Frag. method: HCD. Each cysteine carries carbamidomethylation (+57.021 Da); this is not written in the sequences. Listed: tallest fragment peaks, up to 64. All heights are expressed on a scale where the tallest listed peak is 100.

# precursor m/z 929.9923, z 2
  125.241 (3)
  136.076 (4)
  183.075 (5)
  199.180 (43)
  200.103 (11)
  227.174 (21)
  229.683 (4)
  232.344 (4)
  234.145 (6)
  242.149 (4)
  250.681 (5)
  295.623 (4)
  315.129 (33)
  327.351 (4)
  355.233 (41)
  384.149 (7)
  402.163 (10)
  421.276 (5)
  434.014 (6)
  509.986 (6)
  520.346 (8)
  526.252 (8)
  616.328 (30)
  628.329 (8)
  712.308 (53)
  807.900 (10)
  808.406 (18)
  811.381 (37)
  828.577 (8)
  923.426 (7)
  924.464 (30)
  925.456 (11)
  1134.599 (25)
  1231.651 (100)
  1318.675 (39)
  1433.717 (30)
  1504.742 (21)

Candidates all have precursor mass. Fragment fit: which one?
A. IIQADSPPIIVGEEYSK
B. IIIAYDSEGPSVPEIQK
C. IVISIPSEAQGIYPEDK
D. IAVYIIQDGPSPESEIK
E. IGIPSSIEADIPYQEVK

Pick A, IIQADSPPIIVGEEYSK.

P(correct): 0.99
Explained peaks: 234.15 -> y2; 526.25 -> y4; 712.31 -> y6; 811.38 -> y7; 924.46 -> y8; 1134.60 -> y10; 1231.65 -> y11; 616.33 -> y11^2; 1318.68 -> y12; 1433.72 -> y13; 1504.74 -> y14; 227.17 -> b2; 355.23 -> b3; 628.33 -> b6; 807.90 -> y15-H2O^2; 808.41 -> y15-NH3^2; 199.18 -> a2; 200.10 -> int(QA); 242.15 -> int(IQ); 315.13 -> int(QAD); 402.16 -> int(QADS); 421.28 -> int(PPII); 520.35 -> int(PPIIV); 136.08 -> Imm-Y